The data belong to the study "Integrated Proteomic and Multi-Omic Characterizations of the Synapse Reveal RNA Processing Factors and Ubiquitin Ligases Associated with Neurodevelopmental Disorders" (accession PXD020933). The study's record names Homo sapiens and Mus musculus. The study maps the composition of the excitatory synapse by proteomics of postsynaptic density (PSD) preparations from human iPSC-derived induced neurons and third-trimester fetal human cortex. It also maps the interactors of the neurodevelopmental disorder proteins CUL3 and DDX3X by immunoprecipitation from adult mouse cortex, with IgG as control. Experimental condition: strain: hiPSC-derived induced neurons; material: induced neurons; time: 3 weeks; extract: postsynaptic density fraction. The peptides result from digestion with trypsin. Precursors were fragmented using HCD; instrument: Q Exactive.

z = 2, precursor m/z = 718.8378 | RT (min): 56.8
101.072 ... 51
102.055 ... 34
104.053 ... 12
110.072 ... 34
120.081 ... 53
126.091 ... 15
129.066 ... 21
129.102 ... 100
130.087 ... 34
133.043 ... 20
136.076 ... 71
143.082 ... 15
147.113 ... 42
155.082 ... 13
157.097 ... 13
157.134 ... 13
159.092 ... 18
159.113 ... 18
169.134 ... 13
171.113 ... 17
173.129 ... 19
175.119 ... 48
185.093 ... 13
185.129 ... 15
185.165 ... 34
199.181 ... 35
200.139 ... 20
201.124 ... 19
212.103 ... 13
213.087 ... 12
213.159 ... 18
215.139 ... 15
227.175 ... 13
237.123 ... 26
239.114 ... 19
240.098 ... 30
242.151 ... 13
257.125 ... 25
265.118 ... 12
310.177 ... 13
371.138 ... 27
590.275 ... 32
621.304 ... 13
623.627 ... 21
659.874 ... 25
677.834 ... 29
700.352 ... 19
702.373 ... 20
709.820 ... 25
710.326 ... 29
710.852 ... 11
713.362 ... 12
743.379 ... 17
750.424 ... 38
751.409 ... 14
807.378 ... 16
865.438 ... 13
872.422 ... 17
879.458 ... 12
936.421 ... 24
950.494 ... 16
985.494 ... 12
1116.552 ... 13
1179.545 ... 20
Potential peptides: {"QQMLEWEM[Oxidation]AVR": "99%"}
Mass error: +1.6 ppm; Bonds covered: 5 of 10
What each peak is: 175.119 y1 | 621.304 y5 | 807.378 y6 | 936.421 y7 | 257.125 b2 | 872.422 y7-CH4SO | 1116.552 y9-CH4SO | 239.114 b2-H2O | 240.098 b2-NH3 | 371.138 b3-NH3 | 101.072 a1 | 710.326 p-NH3++ | 102.055 immonium E | 104.053 immonium M | 159.092 immonium W